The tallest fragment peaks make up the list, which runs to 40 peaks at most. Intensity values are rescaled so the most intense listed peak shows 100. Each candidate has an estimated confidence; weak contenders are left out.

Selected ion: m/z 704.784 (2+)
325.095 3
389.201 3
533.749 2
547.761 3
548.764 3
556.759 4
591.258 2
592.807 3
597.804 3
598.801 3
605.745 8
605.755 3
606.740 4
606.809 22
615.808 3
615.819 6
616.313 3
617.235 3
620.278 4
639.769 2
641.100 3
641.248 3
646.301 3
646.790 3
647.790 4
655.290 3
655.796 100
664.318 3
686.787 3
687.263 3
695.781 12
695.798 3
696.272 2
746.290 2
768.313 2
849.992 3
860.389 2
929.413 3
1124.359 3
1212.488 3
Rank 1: KRS(ph)GNSDS(ph)IER [25%]; else KRSGNS(ph)DS(ph)IER [20%]; else KRS(ph)GNS(ph)DSIER [15%]
The site of the modification is ambiguous.
Observed mass: 1407.553 Da
Ions assigned, taking the likeliest candidate:
m/z 655.80: parent-H3PO4(2+)
m/z 695.78: parent-H2O(2+)
m/z 696.27: parent-NH3(2+)
m/z 1124.36: y9

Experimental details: The sample was prepared from Homo sapiens. Digestion: trypsin.